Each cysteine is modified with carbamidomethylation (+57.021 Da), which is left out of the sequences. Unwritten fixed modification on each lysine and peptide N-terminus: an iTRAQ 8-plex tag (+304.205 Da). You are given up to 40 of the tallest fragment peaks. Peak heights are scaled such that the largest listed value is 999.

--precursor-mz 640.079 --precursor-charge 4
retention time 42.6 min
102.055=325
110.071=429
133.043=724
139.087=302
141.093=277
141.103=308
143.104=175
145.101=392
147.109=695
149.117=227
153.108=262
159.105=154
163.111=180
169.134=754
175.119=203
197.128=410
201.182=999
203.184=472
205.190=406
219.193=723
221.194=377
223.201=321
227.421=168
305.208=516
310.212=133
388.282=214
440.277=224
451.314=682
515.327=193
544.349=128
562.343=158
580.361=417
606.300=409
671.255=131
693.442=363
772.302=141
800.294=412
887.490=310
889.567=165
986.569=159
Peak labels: 175.12 y1; 515.33 y5; 887.49 y9; 606.30 b3; 102.06 imm(E); 110.07 imm(H)
Putative peptide: EDGVGQTGWAEHVGVTDAGLVR (60%)
Precursor neutral mass: 2556.287 Da

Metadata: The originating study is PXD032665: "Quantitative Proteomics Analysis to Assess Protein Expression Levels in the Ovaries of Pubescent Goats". The sample originates from Capra hircus. Recorded for this sample: strain: Anhui white goat; material: ovary; itraq mix: prepubertal and pubertal ovaries. Peptides were generated by digestion with trypsin. Tandem mass spectra were obtained on Q Exactive HF.